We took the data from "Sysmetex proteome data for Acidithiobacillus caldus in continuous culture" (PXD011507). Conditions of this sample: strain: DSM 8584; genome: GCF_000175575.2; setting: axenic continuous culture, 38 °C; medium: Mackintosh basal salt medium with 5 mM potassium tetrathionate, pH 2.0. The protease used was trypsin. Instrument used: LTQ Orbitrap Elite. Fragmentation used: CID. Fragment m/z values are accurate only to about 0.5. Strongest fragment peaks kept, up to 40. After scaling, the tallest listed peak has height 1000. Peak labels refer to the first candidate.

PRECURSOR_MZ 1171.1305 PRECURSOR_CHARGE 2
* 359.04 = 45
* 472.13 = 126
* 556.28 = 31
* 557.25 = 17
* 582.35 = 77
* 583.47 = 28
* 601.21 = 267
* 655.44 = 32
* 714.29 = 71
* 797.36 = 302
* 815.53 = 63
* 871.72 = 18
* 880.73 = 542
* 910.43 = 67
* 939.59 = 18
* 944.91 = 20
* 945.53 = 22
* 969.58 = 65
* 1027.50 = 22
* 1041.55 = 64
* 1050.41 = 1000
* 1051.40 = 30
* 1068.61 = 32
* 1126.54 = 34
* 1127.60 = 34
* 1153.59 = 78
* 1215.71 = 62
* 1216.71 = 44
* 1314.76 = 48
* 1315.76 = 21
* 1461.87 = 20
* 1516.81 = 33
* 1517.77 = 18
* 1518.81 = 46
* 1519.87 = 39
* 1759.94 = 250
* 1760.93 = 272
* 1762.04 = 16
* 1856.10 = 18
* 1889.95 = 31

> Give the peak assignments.
mz,ion
556.28,y6
655.44,y7 +V
939.59,y10 +NAV
1068.61,y11 +E
1215.71,y12 +F
1314.76,y13 +V
1461.87,y14 +F
1518.81,y15 +G
1759.94,y18 +PGS
880.73,y18(2+)
1050.41,y21(2+) +PLE
582.35,b5
1027.50,b10
1126.54,b11 +V
1516.81,b14 +FEN
583.47,b5 isotope
1216.71,y12 isotope
1315.76,y13 isotope
1517.77,b14 isotope
1519.87,y15 isotope
1760.93,y18 isotope

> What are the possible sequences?
LEPLEPGSGFVFENAVVGGVVPK
Estimated confidence: secure, 99%
Lower-ranked matches: none

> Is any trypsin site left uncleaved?
It has none.

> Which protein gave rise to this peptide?
Elongation factor G (fusA, A0A1E7YXP9), residues 520 to 542.

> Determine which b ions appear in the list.
b5, b10, b11 and b14.